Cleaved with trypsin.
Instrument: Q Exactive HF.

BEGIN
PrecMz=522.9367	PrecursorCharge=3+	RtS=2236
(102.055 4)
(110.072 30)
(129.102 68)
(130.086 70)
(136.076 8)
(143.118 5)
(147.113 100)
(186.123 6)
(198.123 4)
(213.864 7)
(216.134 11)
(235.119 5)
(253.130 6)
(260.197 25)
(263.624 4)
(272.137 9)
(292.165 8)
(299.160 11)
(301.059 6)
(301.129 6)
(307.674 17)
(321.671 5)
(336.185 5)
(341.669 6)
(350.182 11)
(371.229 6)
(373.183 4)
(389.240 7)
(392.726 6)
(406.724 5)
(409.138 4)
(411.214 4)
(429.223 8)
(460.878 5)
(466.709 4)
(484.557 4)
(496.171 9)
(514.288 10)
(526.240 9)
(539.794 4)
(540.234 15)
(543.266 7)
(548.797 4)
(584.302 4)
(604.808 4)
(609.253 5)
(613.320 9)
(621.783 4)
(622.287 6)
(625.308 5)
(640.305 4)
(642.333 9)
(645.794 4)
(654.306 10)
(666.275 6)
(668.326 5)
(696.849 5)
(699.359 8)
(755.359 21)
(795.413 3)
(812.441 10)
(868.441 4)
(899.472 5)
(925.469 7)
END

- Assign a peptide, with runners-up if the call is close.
    KYHNVGLSKC[Trioxidation]EIK - 90%

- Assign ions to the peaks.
  m/z 102.055: E immonium
m/z 110.072: H immonium
m/z 129.102: y1-H2O
m/z 130.086: y1-NH3
m/z 136.076: Y immonium
m/z 147.113: y1
m/z 198.123: int SK-H2O
m/z 216.134: int SK
m/z 260.197: y2
m/z 263.624: b4-NH3 2+
m/z 272.137: b4 2+
m/z 292.165: b2
m/z 301.129: int YH
m/z 321.671: b5 2+
m/z 341.669: b6-NH3 2+
m/z 350.182: b6 2+
m/z 371.229: y3-H2O
m/z 389.240: y3
m/z 406.724: b7 2+
m/z 409.138: int KC[Trioxidation]E
m/z 411.214: b3-H2O
m/z 429.223: b3
m/z 496.171: int SKC[Trioxidation]E
m/z 514.288: b9 2+
m/z 526.240: b4-NH3
m/z 540.234: y4
m/z 543.266: b4
m/z 625.308: b5-NH3
m/z 642.333: b5
m/z 645.794: b11-NH3 2+
m/z 654.306: b11 2+
m/z 668.326: y5
m/z 699.359: b6
m/z 755.359: y6
m/z 795.413: b7-NH3
m/z 812.441: b7
m/z 868.441: y7
m/z 899.472: b8
m/z 925.469: y8